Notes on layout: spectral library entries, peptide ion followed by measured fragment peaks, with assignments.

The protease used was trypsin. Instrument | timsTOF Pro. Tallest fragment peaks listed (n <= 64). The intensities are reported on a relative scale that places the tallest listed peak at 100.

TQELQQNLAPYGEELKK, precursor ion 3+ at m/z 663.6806
-----
233.130=3
339.166=3
370.212=3
399.165=2
422.707=5
428.731=2
447.731=2
449.121=3
456.731=2
472.236=7 "b4"
474.258=2
489.265=3
491.247=4
513.762=4
517.780=3 "y9++"
518.292=6
538.973=3
553.282=2
576.228=3 "PYGEE internal"
581.333=2
584.279=2
600.296=10 "b5"
625.964=2
629.256=3
631.332=4
652.001=3
653.677=3
659.338=3
661.324=7
686.866=3 "y12-NH3++"
689.322=5
695.371=8 "y12++"
703.404=10 "y6"
708.315=2
711.323=2 "b6-NH3"
713.334=3
727.383=3
728.356=11 "b6"
744.067=2
753.957=2
775.921=3
779.409=3
816.293=2
817.410=6
825.381=4 "b7-NH3"
837.626=3
842.402=38 "b7"
872.464=3
920.448=2
927.500=5
936.980=3
945.501=5 "y8-H2O"
955.480=28 "b8"
963.515=100 "y8"
1009.487=2 "b9-NH3"
1034.552=17 "y9"
1499.782=8 "y13-H2O"
1517.793=20 "y13"
1630.878=14 "y14"
1730.908=9
1759.922=59 "y15"
1888.985=9
1971.016=16
1989.026=76 "parent"
-----
Estimated probability: 99%

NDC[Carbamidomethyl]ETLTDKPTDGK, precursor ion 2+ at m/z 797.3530
-----
205.136=1
376.189=1
390.106=3 "b3"
391.118=2
419.184=1
466.185=1
495.137=1
517.258=4 "y5"
519.155=3
537.221=1
544.729=2
548.120=2
567.539=1
585.160=1
591.246=1
593.830=1
602.186=1 "b5-H2O"
621.198=1
638.773=3
644.752=1
646.292=1
657.592=1
677.314=3
682.818=6 "y12++"
689.297=2
702.681=1
705.289=1
705.752=1
712.208=1
712.233=1
724.811=1
739.210=1
746.323=1
747.838=1
758.799=1
767.327=1
780.321=2
788.107=1
788.361=2
789.341=12
792.366=2
816.346=1
861.425=4 "y8"
861.461=2
949.355=1 "b8"
951.398=2
974.509=4 "y9"
1075.605=1
1088.444=2
1121.423=1
1204.610=1
1479.654=6 "y13"
1595.683=100
-----
Estimated probability: 99%